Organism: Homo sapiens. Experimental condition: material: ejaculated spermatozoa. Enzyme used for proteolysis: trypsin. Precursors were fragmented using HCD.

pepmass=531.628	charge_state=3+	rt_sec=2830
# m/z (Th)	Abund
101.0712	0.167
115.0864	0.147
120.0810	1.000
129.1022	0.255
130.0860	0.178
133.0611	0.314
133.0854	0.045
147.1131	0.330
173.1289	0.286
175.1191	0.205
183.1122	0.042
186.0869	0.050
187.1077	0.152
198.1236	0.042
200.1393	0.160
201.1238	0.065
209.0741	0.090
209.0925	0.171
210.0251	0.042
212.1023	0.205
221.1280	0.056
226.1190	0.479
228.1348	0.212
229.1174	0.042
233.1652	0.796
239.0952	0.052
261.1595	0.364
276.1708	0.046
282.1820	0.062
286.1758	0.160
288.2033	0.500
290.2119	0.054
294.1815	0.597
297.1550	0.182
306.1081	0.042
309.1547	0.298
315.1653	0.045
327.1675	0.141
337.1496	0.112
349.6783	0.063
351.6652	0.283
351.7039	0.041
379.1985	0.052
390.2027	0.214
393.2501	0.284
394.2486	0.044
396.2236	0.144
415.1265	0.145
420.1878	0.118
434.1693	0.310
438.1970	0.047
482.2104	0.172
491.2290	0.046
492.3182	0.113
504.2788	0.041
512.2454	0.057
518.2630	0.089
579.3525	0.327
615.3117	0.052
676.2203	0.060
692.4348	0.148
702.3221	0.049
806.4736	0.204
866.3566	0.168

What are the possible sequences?
FIEPQTANLSVVFK
Assignment confidence: very strong

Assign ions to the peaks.
- y1, 147.1131
- y2, 294.1815
- y3, 393.2501
- y4, 492.3182
- y5, 579.3525
- y6, 692.4348
- y7, 806.4736
- b2, 261.1595
- b3, 390.2027
- b5, 615.3117
- y1-H2O, 129.1022
- y1-NH3, 130.0860
- y2-H2O, 276.1708
- a2, 233.1652
- int(LS-CO), 173.1289
- int(LS-H2O), 183.1122
- int(AN), 186.0869
- int(SV), 187.1077
- int(PQ-CO), 198.1236
- int(NL-CO), 200.1393
- int(LS), 201.1238
- int(PQ), 226.1190
- int(NL), 228.1348
- int(SVV), 286.1758
- int(NLS-H2O), 297.1550
- int(PQT-H2O), 309.1547
- int(NLS), 315.1653
- int(PQT), 327.1675
- int(PQTAN), 512.2454
- imm. Q, 101.0712
- imm. F, 120.0810

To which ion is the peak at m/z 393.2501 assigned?
m/z 393.2501 is due to y3, that is, the last 3 residues (VFK), charge 1+.

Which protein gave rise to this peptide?
Dynein axonemal heavy chain 1 (DNAH1, Q9P2D7), residues 3652 to 3665.

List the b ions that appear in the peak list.
b2, b3 and b5.